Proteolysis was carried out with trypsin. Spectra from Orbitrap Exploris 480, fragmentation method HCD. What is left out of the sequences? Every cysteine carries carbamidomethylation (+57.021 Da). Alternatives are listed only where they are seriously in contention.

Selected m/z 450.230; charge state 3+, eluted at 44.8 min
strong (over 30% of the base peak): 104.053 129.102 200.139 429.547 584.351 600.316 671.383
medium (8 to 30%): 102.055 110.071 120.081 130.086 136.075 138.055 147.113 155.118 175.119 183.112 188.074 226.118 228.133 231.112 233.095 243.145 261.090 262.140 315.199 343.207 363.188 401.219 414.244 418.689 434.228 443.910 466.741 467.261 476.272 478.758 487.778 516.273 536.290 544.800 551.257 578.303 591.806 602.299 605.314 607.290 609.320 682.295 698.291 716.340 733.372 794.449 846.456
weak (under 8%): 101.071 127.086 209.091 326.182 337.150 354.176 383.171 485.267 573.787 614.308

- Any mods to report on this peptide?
  Negative.

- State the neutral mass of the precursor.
  (m/z − 1.00728) × 3 = 1347.668 Da.

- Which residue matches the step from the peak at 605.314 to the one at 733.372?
  The residue matching the gap of 128.058 is glutamine (Q), residue mass 128.059.

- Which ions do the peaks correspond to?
    147.113 y1 +K
  262.140 y2 +D
  363.188 y3 +T
  476.272 y4 +L
  605.314 y5 +E
  733.372 y6 +Q
  846.456 y7 +I
  487.778 y8++ +K
  544.800 y9++ +N
  609.320 y10++ +E
  261.090 b2 +ME
  129.102 y1-H2O
  130.086 y1-NH3
  716.340 y6-NH3
  536.290 y9-NH3++
  600.316 y10-H2O++
  233.095 a2
  101.071 imm Q
  102.055 imm E
  104.053 imm M

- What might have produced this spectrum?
  MENKIQELTDK [0.99]

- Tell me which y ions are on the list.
  y1, y2, y3, y4, y5, y6, y7, y8, y9 and y10.

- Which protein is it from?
  ATP synthase subunit E (BT_1301, Q8A873, Bacteroides thetaiotaomicron), residues 1 to 11; the same sequence is also encoded elsewhere (other genes: 4).

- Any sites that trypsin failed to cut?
  Cleavage did not occur after K4; the total is 1.

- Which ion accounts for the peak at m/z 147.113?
  At m/z 147.113 the ion is y1, which denotes the last residue (K), charge 1+.